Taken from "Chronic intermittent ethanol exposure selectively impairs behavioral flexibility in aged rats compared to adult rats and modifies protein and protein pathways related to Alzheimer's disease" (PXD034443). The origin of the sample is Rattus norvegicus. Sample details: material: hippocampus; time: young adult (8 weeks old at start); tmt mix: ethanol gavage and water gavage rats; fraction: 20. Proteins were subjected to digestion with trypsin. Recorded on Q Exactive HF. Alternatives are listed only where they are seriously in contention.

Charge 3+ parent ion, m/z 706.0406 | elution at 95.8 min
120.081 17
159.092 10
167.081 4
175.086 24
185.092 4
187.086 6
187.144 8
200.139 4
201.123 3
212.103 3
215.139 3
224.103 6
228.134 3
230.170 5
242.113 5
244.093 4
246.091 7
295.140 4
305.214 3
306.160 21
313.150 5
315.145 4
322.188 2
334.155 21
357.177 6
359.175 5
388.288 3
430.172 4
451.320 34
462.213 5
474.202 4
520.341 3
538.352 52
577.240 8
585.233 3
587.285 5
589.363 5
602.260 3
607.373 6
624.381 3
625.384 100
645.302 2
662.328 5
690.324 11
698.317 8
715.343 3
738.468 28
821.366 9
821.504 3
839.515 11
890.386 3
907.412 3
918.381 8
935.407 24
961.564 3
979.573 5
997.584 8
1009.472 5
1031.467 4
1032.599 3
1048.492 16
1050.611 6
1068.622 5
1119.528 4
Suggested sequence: FWQDLMNIAGTTLSSK[TMTpro], 99%
Elemental formula: C89[13C]7H151N21[15N]2O28S; Monoisotopic mass: 2115.0995 Da; Precursor error: +0.2 ppm; Cleavages seen: 13 of 15; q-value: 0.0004; Precursor neutral mass: 2115.100 Da
Labelled peaks: 451.320 = y(1) +K[TMTpro], 538.352 = y(2) +S, 625.384 = y(3) +S, 738.468 = y(4) +L, 839.515 = y(5) +T, 997.584 = y(7) +GT, 1068.622 = y(8) +A, 334.155 = b(2) +FW, 462.213 = b(3) +Q, 577.240 = b(4) +D, 690.324 = b(5) +L, 821.366 = b(6) +M, 935.407 = b(7) +N, 1048.492 = b(8) +I, 1119.528 = b(9) +A, 520.341 = y(2)-H2O, 607.373 = y(3)-H2O, 821.504 = y(5)-H2O, 979.573 = y(7)-H2O, 1050.611 = y(8)-H2O, 918.381 = b(7)-NH3, 1031.467 = b(8)-NH3, 306.160 = a(2), 662.328 = a(5), 907.412 = a(7), 187.144 = internal TL-CO, 200.139 = internal NI-CO, 201.123 = internal LS, 215.139 = internal TL, 228.134 = internal NI, 244.093 = internal QD, 246.091 = internal MN, 315.145 = internal WQ, 357.177 = internal QDL, 359.175 = internal LMN, 430.172 = internal WQD, 474.202 = internal DLMN, 120.081 = immonium F, 159.092 = immonium W, 305.214 = whole tag